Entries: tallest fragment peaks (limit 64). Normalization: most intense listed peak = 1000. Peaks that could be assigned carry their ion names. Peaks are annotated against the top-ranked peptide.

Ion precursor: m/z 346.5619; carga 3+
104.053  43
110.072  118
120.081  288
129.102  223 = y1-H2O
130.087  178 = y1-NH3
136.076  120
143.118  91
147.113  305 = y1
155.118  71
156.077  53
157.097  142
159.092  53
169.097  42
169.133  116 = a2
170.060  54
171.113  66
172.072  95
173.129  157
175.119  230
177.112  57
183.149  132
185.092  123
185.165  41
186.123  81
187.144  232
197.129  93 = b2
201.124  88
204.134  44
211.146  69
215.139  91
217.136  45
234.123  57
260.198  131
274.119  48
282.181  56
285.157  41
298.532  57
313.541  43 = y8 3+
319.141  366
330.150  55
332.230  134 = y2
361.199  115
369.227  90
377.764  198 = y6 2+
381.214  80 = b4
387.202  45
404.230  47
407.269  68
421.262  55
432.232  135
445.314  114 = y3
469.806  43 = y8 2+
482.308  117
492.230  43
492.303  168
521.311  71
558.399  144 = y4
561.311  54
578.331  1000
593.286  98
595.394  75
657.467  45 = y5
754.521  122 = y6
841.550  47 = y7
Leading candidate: VPSPVLIK(cam)K
Match confidence: leaning
Measured neutral mass: 1036.664 Da

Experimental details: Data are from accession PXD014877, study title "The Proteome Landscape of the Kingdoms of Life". Recorded for this sample: organism: Gallus gallus; fraction: high-pH fraction 7. The sample was digested using trypsin. Mass spectrometer: Q Exactive. Fragmentation method: HCD.